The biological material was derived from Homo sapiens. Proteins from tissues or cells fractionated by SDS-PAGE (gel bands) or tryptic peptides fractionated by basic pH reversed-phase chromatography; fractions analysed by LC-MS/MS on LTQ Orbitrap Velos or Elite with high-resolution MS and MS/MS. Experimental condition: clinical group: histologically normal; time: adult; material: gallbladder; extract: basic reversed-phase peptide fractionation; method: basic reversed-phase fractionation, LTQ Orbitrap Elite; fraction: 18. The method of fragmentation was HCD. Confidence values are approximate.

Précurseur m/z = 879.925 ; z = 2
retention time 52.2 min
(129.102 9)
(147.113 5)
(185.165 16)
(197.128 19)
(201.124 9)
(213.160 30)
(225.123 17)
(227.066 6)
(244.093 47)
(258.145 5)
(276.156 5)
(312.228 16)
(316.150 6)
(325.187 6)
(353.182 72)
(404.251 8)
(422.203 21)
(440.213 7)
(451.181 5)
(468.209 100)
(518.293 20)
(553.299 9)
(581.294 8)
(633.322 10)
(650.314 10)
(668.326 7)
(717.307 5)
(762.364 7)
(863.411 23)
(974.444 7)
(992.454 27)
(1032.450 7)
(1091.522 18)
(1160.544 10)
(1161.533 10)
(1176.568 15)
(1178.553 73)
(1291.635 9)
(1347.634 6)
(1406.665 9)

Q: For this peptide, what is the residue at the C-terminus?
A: Lysine (K).

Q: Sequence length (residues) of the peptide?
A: It has 15 residues.

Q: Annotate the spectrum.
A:
- 129.102: y(1)-H2O
- 147.113: y(1)
- 197.128: a(2)
- 201.124: IS internal
- 225.123: b(2)
- 244.093: QD internal
- 258.145: y(2)-H2O
- 276.156: y(2)
- 316.150: DIS internal
- 325.187: a(3)
- 353.182: b(3)
- 404.251: y(3)
- 440.213: a(4)
- 451.181: b(4)-NH3
- 468.209: b(4)
- 518.293: y(4)
- 553.299: a(5)
- 581.294: b(5)
- 633.322: y(5)
- 650.314: b(6)-H2O
- 668.326: b(6)
- 762.364: y(6)
- 863.411: y(7)
- 974.444: y(8)-H2O
- 992.454: y(8)
- 1091.522: y(9)
- 1160.544: y(10)-H2O
- 1161.533: y(10)-NH3
- 1178.553: y(10)
- 1291.635: y(11)
- 1406.665: y(12)

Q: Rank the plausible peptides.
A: [Gln->pyro-Glu]-QIQDISVETEDNKEK
Probability: 99%
Competing matches: n/a

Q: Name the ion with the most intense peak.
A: Ion: b(4). m/z: 468.209. Corresponds to the first 4 residues (QIQD), charge 1+.

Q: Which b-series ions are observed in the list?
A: b2, b3, b4, b5 and b6.